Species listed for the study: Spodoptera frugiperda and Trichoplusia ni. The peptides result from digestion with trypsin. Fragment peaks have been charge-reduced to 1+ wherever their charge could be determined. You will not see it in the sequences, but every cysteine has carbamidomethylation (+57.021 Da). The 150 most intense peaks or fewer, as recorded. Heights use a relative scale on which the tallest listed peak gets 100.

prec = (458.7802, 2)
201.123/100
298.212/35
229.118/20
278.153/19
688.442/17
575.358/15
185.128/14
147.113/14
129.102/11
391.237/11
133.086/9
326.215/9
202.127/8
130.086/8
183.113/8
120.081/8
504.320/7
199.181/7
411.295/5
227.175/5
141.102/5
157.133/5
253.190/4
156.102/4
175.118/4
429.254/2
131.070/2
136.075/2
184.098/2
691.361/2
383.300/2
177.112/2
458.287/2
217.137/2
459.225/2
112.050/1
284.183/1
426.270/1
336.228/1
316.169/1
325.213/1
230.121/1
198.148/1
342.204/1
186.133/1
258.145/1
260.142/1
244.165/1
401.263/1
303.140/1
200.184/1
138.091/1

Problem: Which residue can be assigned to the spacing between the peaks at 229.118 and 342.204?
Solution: They sit 113.086 apart, and that matches leucine or isoleucine (L/I) (residue mass 113.084).

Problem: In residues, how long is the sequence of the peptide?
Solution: The peptide is 8 residues long.

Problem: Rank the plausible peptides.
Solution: {"DLLALLMK": 0.99}

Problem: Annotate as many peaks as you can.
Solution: y1-H2O at 129.102; y1-NH3 at 130.086; y1 at 147.113; LA-CO internal at 157.133; LA internal at 185.128; LA internal M+1 at 186.133; LL-CO internal at 199.181; LL-CO internal M+1 at 200.184; a2 at 201.123; a2 M+1 at 202.127; LL internal at 227.175; b2 at 229.118; b2 M+1 at 230.121; y2-H2O at 260.142; y2 at 278.153; LLA internal at 298.212; b3 at 342.204; y3 at 391.237; y7++ at 401.263; LLAL internal at 411.295; ALLM internal at 429.254; y4 at 504.320; y5 at 575.358; y6 at 688.442

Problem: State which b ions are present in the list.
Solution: b2 and b3.

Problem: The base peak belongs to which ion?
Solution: It is a2 at m/z 201.123: the first 2 residues (DL), charge 1+, minus CO.

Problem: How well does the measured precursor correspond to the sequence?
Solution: Error in ppm: -0.5 (calculated m/z 458.7804).

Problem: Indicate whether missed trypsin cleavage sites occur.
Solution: No missed cleavages.